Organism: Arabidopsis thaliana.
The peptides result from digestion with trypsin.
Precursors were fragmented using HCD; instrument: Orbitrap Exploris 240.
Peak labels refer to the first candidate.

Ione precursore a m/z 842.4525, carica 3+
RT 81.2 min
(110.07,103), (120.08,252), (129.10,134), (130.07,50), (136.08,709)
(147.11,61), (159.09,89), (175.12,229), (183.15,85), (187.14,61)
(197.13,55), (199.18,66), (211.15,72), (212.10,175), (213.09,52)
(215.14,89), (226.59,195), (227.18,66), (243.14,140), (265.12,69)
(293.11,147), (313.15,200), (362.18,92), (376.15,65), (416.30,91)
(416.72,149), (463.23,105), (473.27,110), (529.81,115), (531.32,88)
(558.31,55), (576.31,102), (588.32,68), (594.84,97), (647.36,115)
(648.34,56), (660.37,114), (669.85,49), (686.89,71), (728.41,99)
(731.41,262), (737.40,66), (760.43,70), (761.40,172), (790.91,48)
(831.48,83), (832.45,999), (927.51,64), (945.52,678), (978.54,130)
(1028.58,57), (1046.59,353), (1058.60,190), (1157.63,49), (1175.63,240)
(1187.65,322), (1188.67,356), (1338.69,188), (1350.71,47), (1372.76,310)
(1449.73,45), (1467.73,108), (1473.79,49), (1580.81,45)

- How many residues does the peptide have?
  Residues: 22.

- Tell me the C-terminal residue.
  R (arginine).

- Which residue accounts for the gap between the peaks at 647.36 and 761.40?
  The spacing of 114.04 matches asparagine (N), whose residue mass is 114.04.

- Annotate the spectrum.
  b8 832.45, Imm-Y 136.08, b9 945.52, y9 1046.59, b11 1187.65, y6 731.41, y10 1175.63, y1 175.12, b10 1058.60, y11 1338.69, b7 761.40, b8^2+ 416.72, int(EY) 293.11, int(LE) 243.14, b6 647.36, b10^2+ 529.81, y5 660.37, b9^2+ 473.27, y12 1467.73, b4 463.23, Imm-H 110.07, b5 576.31, b3 362.18, y3 416.30, int(TL) 215.14, y4 531.32, int(EY-28) 265.12, y10^2+ 588.32, int(LL) 227.18, int(LL-28) 199.18, b9-18 927.51, int(TL-28) 187.14, y9-18 1028.58, b5-18 558.31, a2 197.13, y11^2+ 669.85, y10-18 1157.63, b14^2+ 790.91, b12 1350.71, b14 1580.81, y12-18 1449.73

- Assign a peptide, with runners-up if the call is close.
  [Gln->pyro-Glu]-QLHTLANALLEYETLTAEDIKR (confident, 99%)

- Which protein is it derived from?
  ATP-dependent zinc metalloprotease FTSH 11, chloroplastic/mitochondrial (FTSH11, Q9FGM0), residues 761 to 782; number of other genes with the same peptide: 2.

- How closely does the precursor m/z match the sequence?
  We calculate m/z 842.4464, so the error is +7.3 ppm.

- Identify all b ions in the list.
  b3, b4, b5, b6, b7, b8, b9, b10, b11, b12 and b14.